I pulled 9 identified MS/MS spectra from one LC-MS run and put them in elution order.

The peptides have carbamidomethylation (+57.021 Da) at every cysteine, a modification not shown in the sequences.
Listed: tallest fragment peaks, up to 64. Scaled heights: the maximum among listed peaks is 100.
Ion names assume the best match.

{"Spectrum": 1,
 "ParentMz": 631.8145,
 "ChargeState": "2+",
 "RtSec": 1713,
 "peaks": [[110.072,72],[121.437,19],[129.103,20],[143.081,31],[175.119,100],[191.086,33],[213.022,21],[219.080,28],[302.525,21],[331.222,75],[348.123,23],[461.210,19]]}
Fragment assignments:
y1 175.119
y2 331.222
b2 219.080
b3 348.123
b4 461.210
a2 191.086
Peptide call: SMELLNEDRR
Estimated probability: 0.99
Backbone bonds with an ion: 5 of 9 | Precursor neutral mass: 1261.614 Da | Order taken from the database: S1-M2, L5-D8

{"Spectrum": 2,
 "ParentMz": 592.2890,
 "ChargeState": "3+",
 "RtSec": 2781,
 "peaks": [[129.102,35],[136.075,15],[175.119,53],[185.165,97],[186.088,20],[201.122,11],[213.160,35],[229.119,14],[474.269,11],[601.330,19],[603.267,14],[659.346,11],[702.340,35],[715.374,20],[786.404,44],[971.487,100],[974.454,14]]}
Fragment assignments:
y1 175.119
y4 474.269
y6 659.346
y9 974.454
b4 603.267
b5 702.340
Peptide call: REWMVVEEGNAEAVR
Estimated probability: 0.90
Backbone bonds with an ion: 6 of 14 | Precursor neutral mass: 1773.845 Da | Order taken from the database: R1-M4, E7-G9, N10-A11, E12-V14

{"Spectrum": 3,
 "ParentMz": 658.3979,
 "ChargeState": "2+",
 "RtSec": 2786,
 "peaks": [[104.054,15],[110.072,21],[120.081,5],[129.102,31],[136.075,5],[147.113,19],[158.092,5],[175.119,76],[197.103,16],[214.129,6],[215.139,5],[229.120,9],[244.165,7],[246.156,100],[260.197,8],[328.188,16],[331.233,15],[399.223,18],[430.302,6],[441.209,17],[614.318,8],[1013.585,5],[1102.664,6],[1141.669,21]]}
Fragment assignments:
y1 175.119
y9 1102.664
b2 214.129
b9 1013.585
b10 1141.669
y1-NH3 158.092
b2-NH3 197.103
Imm-M 104.054
Peptide call: GREIMLSLLKR
Estimated probability: 0.90
Backbone bonds with an ion: 3 of 10 | Precursor neutral mass: 1314.781 Da | Order taken from the database: G1-R2, E3-L9

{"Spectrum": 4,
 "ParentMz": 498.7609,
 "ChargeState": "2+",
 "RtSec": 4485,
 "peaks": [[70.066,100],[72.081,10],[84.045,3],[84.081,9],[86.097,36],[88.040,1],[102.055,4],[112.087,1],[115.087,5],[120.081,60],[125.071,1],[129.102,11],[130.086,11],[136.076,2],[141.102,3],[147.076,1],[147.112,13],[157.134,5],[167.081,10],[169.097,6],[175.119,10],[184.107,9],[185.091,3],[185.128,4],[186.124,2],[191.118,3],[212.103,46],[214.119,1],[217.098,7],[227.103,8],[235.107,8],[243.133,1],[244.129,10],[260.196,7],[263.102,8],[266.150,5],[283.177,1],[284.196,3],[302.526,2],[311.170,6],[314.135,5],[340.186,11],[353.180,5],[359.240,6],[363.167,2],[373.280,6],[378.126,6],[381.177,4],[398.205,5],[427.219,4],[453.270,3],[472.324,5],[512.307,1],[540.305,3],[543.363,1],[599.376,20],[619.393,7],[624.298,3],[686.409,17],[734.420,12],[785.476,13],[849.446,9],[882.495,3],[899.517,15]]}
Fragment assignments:
y1 175.119
y3 359.240
y4 472.324
y5 619.393
y6 734.420
y7 849.446
b2 263.102
b3 378.126
a2 235.107
Imm-L/I 86.097
Imm-D 88.040
Imm-R-NH3 112.087
Imm-F 120.081
Peptide call: FDDFIALR
Estimated probability: 0.90
Competing matches: FDDFLALR (confidence 0.05)
The I/L forms fit the peaks equally well.
Backbone bonds with an ion: 6 of 7 | Precursor neutral mass: 995.507 Da | Order taken from the database: A6-L7

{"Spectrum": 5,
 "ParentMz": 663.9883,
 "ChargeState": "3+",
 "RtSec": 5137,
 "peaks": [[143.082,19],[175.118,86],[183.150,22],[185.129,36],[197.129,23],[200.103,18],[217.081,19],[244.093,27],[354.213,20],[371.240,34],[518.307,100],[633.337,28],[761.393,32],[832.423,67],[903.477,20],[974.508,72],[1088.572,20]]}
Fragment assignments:
y1 175.118
y3 371.240
y4 518.307
y5 633.337
y6 761.393
y7 832.423
y8 903.477
y9 974.508
b3 244.093
y3-NH3 354.213
internal AA 143.082
internal IA 185.129
internal PV 197.129
internal AQ 200.103
internal DT 217.081
Peptide call: GADTDDSAAVIAAAQDFPVR
Estimated probability: 0.90
Backbone bonds with an ion: 9 of 19 | Precursor neutral mass: 1988.943 Da | Order taken from the database: G1-D3, T4-I11, P18-V19

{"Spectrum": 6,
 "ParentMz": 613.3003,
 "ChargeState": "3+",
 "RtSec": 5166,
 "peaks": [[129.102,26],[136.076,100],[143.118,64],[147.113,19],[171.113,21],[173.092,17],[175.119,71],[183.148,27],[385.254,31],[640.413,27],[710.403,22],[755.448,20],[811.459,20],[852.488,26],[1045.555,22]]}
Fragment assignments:
y1 175.119
y3 385.254
y6 640.413
y7 755.448
y8 852.488
Imm-Y 136.076
Peptide call: MTDAAYADFPDGVVPLR
Estimated probability: 0.90
Backbone bonds with an ion: 5 of 16 | Precursor neutral mass: 1836.879 Da | Order taken from the database: M1-F9, G12-V14, P15-L16

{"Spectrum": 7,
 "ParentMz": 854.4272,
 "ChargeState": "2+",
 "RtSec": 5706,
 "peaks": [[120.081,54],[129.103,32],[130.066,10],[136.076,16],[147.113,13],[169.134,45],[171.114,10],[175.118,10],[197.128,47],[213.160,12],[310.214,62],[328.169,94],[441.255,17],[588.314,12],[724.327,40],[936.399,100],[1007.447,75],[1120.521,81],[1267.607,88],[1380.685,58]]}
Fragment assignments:
y1 175.118
y6 724.327
y8 936.399
y9 1007.447
y10 1120.521
y11 1267.607
y12 1380.685
b3 328.169
b4 441.255
b5 588.314
internal PV-CO 169.134
internal PV 197.128
internal VL 213.160
internal PVL 310.214
Imm-F 120.081
Imm-Y 136.076
Peptide call: MPVLFLAPDAEEYGR
Estimated probability: 0.99
Backbone bonds with an ion: 7 of 14 | Precursor neutral mass: 1706.840 Da | Order taken from the database: M1-V3, P8-D9, A10-G14

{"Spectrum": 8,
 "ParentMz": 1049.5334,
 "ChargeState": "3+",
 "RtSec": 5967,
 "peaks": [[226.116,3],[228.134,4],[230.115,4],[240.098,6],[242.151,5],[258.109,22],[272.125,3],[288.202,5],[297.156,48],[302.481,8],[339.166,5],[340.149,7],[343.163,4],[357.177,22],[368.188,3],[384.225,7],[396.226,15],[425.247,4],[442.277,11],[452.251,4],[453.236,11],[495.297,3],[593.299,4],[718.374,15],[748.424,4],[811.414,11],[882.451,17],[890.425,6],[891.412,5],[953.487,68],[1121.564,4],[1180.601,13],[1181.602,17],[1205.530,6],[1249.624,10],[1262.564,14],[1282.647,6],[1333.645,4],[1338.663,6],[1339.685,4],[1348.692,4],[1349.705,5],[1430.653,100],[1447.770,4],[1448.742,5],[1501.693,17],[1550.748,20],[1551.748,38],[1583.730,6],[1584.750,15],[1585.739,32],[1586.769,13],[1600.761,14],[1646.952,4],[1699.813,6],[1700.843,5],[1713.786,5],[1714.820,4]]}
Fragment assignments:
y2 288.202
y6 718.374
y8 890.425
y10 1205.530
y11 1262.564
y13 1430.653
y14 1501.693
y15 1600.761
y16 1699.813
b6 593.299
b6(2+) 297.156
b8 811.414
b9 882.451
b10 953.487
b12 1121.564
b13 1249.624
b14 1348.692
b15 1447.770
y15-NH3 1583.730
internal QV 228.134
internal DGV 272.125
internal ALDG 357.177
internal PAQV 396.226
b14+i 1349.705
Peptide call: HALDGVFAAAPAQVVVVAPAGWEGDAETELR
Estimated probability: 0.99
Backbone bonds with an ion: 16 of 30 | Precursor neutral mass: 3145.578 Da | Order taken from the database: H1-V6, F7-A8, P11-A12, P19-A20, W22-E23, G24-D25, A26-E29, L30-R31

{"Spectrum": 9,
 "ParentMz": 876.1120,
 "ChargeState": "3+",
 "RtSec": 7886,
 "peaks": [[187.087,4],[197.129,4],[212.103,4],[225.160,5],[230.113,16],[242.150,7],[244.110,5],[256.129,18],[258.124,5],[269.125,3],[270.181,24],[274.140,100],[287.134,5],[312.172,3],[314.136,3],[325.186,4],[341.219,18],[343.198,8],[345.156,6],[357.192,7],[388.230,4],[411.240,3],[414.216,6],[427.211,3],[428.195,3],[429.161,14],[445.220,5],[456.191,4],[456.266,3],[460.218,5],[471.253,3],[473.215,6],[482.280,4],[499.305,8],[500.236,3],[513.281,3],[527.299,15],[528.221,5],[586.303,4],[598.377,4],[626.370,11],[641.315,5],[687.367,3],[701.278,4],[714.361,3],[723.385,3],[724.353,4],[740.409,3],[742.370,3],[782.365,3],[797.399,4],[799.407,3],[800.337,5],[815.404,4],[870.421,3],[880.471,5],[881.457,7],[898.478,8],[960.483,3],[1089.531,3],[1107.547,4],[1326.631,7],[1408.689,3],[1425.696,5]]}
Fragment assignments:
y3 274.140
y4 460.218
b3 270.181
b4 341.219
b5 527.299
b6 626.370
b7 740.409
b9 898.478
b13 1326.631
b14 1425.696
y3-H2O 256.129
b7-NH3 723.385
b9-H2O 880.471
b9-NH3 881.457
a5 499.305
internal TQ-H2O 212.103
internal TQ 230.113
internal QI 242.150
internal GW 244.110
internal AW 258.124
internal QTG-H2O 269.125
internal QTG 287.134
internal PTD 314.136
internal LTQ-H2O 325.186
internal LTQ 343.198
internal TGW 345.156
internal VAW 357.192
internal PTDD 429.161
internal TQIQ 471.253
internal QTGW 473.215
internal PTDDVL 641.315
Peptide call: GIVAWVNGTPTDDVLTQIQTGWPAS
Estimated probability: 0.90
Backbone bonds with an ion: 10 of 24 | Precursor neutral mass: 2625.314 Da | Order taken from the database: G1-V3, G8-T9, P10-D13, L15-G21, P23-S25

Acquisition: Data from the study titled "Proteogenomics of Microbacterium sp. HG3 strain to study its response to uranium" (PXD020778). In terms of species, the sample is from Microbacterium sp. Conditions of this sample: strain: HG3. Digestion protease: trypsin. Measured on Q Exactive HF.